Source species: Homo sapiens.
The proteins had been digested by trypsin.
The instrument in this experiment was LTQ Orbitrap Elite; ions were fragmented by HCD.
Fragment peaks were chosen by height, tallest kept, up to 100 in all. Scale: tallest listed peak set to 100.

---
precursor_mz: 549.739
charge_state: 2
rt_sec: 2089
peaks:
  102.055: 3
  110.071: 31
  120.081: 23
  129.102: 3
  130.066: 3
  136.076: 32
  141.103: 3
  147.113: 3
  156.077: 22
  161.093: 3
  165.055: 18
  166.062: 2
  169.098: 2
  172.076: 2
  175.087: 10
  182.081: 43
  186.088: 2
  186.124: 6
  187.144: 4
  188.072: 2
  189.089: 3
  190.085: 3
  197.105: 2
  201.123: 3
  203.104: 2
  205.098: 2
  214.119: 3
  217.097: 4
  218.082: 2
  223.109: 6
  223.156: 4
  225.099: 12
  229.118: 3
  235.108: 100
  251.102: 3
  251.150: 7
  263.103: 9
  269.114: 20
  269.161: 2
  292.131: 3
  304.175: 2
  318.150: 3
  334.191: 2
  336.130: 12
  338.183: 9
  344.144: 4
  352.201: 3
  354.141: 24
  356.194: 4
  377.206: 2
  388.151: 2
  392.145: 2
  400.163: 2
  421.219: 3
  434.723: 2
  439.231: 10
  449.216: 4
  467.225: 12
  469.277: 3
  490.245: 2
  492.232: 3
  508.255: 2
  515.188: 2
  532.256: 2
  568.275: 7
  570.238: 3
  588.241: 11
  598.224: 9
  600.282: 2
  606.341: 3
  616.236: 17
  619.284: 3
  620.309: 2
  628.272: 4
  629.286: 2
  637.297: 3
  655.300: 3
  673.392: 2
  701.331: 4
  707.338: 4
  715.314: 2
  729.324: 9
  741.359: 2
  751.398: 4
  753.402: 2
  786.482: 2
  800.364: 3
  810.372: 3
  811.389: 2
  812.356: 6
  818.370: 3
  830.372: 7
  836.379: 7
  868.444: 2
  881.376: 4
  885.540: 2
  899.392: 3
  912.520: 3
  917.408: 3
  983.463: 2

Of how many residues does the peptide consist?
Length: 9 residues.

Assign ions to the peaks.
| m/z | ion |
|---|---|
| 182.081 | y1 |
| 269.114 | y2 |
| 620.309 | y5 |
| 707.338 | y6 |
| 836.379 | y7 |
| 983.463 | y8 |
| 492.232 | y8^2 |
| 263.103 | b2 |
| 392.145 | b3 |
| 616.236 | b5 |
| 729.324 | b6 |
| 830.372 | b7 |
| 917.408 | b8 |
| 251.102 | y2-H2O |
| 818.370 | y7-H2O |
| 598.224 | b5-H2O |
| 812.356 | b7-H2O |
| 899.392 | b8-H2O |
| 235.108 | a2 |
| 588.241 | a5 |
| 701.331 | a6 |
| 161.093 | int(TS-CO) |
| 189.089 | int(TS) |
| 197.105 | int(SH-CO) |
| 223.156 | int(HI-CO) |
| 225.099 | int(SH) |
| 251.150 | int(HI) |
| 336.130 | int(ESH-H2O) |
| 338.183 | int(SHI) |
| 352.201 | int(HIT) |
| 354.141 | int(ESH) |
| 439.231 | int(SHIT) |
| 467.225 | int(ESHI) |
| 102.055 | immonium E |
| 110.071 | immonium H |
| 120.081 | immonium F |
| 136.076 | immonium Y |

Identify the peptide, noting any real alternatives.
DFESHITSY
Est. probability: 99%

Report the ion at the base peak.
For m/z 235.108, the assignment is a2: the first 2 residues (DF), charge 1+, minus CO.

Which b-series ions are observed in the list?
b2, b3, b5, b6, b7 and b8.